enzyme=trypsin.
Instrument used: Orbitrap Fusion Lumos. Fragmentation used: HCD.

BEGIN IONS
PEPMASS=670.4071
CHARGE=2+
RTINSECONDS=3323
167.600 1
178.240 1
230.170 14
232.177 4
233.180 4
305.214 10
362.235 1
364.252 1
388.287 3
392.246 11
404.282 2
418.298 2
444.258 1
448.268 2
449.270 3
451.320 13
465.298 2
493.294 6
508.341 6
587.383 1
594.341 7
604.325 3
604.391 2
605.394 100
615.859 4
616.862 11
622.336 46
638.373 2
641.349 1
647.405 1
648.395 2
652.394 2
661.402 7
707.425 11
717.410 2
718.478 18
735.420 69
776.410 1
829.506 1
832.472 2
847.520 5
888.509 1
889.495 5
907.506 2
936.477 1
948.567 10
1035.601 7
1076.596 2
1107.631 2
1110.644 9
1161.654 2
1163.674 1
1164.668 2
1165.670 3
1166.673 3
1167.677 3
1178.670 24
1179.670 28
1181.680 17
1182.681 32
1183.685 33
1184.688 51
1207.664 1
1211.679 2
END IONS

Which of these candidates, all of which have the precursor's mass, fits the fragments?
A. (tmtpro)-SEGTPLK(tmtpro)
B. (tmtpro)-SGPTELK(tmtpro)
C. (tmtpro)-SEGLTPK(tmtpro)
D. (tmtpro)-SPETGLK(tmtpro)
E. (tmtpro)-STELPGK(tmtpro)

The answer is E. The matched b and y ions number 5 for A, 6 for B, 4 for C, 5 for D and 12 for E.

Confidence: 99%
Peaks accounted for:
305.214	cleaved tag
364.252	a1
392.246	b1
451.320	y1
465.298	a2
493.294	b2
508.341	y2
587.383	y3-H2O
594.341	a3
604.325	b3-H2O
605.394	y3
622.336	b3
661.402	prec-H2O^2+
707.425	a4
717.410	b4-H2O
718.478	y4
735.420	b4
829.506	y5-H2O
832.472	b5
847.520	y5
889.495	b6
948.567	y6